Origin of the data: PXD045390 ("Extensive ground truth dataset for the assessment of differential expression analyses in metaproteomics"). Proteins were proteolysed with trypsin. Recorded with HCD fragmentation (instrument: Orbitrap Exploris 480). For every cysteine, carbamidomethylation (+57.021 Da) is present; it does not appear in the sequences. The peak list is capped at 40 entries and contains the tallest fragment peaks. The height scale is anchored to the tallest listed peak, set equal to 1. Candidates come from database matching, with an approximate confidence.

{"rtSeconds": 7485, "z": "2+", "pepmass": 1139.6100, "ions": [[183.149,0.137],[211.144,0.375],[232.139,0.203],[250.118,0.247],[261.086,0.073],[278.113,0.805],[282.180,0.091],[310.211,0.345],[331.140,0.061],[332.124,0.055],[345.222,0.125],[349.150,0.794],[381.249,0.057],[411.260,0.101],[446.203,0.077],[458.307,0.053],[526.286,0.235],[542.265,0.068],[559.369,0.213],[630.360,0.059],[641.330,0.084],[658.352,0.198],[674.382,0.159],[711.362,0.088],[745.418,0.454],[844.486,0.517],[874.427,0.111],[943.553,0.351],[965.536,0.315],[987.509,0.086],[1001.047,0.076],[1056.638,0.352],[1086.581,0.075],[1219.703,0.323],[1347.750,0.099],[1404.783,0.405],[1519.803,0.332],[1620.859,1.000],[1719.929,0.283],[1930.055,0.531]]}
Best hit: NYAPLVTDGQYLVVADTILGR
Certainty: high
PTMs: none | Formula: C103H164N26O32 | Calculated mass: 2277.2005 Da | Precursor error: +2.2 ppm | Matched intensity: 95% | Backbone bonds with an ion: 17 of 20 | Protein's organism: Rhizobium johnstonii
Peak labels: 232.139 y2; 345.222 y3; 458.307 y4; 674.382 y6; 745.418 y7; 844.486 y8; 943.553 y9; 1056.638 y10; 1219.703 y11; 1347.750 y12; 1404.783 y13; 1519.803 y14; 1620.859 y15; 1719.929 y16; 1930.055 y18; 965.536 y18 2+; 1001.047 y19 2+; 278.113 b2; 349.150 b3; 446.203 b4; 658.352 b6; 874.427 b8; 261.086 b2-NH3; 331.140 b3-H2O; 332.124 b3-NH3; 542.265 b5-NH3; 641.330 b6-NH3; 250.118 a2; 630.360 a6; 183.149 int PL-CO; 211.144 int PL; 282.180 int APL; 310.211 int PLV; 381.249 int APLV; 411.260 int PLVT; 526.286 int PLVTD